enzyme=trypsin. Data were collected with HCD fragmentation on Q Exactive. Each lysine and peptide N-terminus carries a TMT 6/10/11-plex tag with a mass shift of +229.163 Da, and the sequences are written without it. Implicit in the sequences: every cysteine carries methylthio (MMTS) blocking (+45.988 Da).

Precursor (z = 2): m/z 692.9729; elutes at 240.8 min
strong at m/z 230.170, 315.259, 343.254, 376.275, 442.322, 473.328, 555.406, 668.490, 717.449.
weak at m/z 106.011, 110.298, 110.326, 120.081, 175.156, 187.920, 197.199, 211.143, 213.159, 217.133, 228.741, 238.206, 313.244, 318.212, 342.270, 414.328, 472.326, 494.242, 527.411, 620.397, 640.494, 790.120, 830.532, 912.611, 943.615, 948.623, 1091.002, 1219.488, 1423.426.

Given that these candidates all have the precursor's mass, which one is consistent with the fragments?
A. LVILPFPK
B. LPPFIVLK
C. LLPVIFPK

LVILPFPK, choice A.

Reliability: almost certain
Fragment assignments: {"y1": 376.28, "y2": 473.33, "y3": 620.40, "y4": 717.45, "y5": 830.53, "y6": 943.62, "b1": 343.25, "b2": 442.32, "b3": 555.41, "b4": 668.49, "b6": 912.61, "a1": 315.26, "a2": 414.33, "a3": 527.41, "a4": 640.49, "internal LP": 211.14, "internal VI": 213.16, "immonium F": 120.08, "whole tag": 230.17}